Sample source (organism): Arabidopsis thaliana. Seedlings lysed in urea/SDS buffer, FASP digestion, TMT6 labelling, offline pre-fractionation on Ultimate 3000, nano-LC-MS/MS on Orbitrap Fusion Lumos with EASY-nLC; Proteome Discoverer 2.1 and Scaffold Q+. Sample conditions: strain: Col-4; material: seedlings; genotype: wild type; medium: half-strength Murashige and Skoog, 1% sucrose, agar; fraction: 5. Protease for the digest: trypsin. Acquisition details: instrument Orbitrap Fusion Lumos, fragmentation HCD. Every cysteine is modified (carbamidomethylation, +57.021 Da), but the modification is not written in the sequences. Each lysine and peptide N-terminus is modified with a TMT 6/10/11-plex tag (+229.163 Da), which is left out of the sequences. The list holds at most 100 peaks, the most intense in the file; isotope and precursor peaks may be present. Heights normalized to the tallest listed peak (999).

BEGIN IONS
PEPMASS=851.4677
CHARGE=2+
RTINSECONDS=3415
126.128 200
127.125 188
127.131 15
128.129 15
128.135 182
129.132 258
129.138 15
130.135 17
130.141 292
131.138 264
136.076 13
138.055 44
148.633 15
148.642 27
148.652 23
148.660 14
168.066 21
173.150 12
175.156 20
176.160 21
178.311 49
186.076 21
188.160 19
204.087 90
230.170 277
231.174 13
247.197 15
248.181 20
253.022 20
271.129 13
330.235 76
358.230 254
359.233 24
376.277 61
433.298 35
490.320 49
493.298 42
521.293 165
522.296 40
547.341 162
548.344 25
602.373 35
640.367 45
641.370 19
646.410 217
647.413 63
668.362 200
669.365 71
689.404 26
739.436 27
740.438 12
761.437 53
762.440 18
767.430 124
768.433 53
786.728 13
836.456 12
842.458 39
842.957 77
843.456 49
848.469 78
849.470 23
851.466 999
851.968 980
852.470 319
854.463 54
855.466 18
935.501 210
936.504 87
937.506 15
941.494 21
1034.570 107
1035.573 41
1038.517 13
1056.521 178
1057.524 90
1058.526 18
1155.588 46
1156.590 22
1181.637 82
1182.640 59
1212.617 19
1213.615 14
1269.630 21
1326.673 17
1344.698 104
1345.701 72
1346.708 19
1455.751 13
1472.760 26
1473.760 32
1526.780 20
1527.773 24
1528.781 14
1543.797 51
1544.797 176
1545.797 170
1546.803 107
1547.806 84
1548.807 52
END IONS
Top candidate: QYFVSSDVGGGK
Confidence: 99%
Modifications: only the fixed ones; Formula: C71[13C]8H122N16[15N]2O23; Mass error: +4.1 ppm; Share of listed intensity explained: 85%; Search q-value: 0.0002; Measured neutral mass: 1700.921 Da
Ions assigned:
y1+ 376.28
y2+ 433.30
y3+ 490.32
y4+ 547.34
y5+ 646.41
y6+ 761.44
y7+ 848.47
y8+ 935.50
y9+ 1034.57
y10+ 1181.64
y11+ 1344.70
b1+ 358.23
b2+ 521.29
b3+ 668.36
b4+ 767.43
b5+ 854.46
b6+ 941.49
b7+ 1056.52
b8+ 1155.59
b9+ 1212.62
b10+ 1269.63
b5-H2O+ 836.46
b7-H2O+ 1038.52
a1+ 330.24
a2+ 493.30
a3+ 640.37
a4+ 739.44
parent-H2O++ 842.46
parent-NH3++ 842.96
parent++ 851.47
imm(Y) 136.08
intact tag 230.17
reporter 126.13
reporter 127.13
reporter 127.13
reporter 128.13
reporter 128.14
reporter 129.13
reporter 129.14
reporter 130.14
reporter 130.14
reporter 131.14
intact tag isotope 231.17
b1+ isotope 359.23
b2+ isotope 522.30
y4+ isotope 548.34
a3+ isotope 641.37
y5+ isotope 647.41
b3+ isotope 669.37
a4+ isotope 740.44
y6+ isotope 762.44
b4+ isotope 768.43
parent-NH3++ isotope 843.46
y7+ isotope 849.47
parent++ isotope 851.97
parent++ 2nd isotope 852.47
b5+ isotope 855.47
y8+ isotope 936.50
y8+ 2nd isotope 937.51
y9+ isotope 1035.57
b7+ isotope 1057.52
b7+ 2nd isotope 1058.53
b8+ isotope 1156.59
y10+ isotope 1182.64
b9+ isotope 1213.62
y11+ isotope 1345.70
y11+ 2nd isotope 1346.71